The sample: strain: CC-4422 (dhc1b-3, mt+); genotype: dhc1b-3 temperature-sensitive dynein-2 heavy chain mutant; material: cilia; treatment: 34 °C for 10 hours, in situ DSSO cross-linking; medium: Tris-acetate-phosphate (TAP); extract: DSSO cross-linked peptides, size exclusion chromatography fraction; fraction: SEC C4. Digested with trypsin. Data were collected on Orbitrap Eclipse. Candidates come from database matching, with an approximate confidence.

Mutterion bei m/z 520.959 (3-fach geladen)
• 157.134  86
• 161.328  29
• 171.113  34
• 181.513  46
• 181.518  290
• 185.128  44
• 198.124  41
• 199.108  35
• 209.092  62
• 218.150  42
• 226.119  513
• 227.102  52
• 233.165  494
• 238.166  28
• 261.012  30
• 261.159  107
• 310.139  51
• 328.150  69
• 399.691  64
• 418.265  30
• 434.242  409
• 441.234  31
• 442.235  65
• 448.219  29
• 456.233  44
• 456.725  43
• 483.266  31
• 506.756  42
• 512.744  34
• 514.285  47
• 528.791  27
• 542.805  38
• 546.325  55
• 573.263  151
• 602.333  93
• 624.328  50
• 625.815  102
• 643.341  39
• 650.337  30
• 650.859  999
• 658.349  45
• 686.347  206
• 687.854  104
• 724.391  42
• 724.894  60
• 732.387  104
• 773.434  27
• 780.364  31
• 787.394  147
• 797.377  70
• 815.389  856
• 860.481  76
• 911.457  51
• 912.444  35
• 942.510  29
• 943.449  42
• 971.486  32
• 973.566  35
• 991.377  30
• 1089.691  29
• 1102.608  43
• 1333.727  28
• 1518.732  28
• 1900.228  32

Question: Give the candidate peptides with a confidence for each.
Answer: LFPTEIKADQSLAK (0.99)

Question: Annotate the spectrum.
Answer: 218.150 -> y2, 233.165 -> a2, 261.159 -> b2, 310.139 -> internal PTE-H2O, 328.150 -> internal PTE, 418.265 -> y4, 434.242 -> y12^3+, 441.234 -> internal PTEI, 483.266 -> y13^3+, 542.805 -> y10-H2O^2+, 546.325 -> y5, 602.333 -> y11^2+, 643.341 -> y6-H2O, 650.859 -> y12^2+, 724.391 -> y13^2+, 724.894 -> y13^2+ 13C, 732.387 -> y7, 860.481 -> y8, 973.566 -> y9, 1102.608 -> y10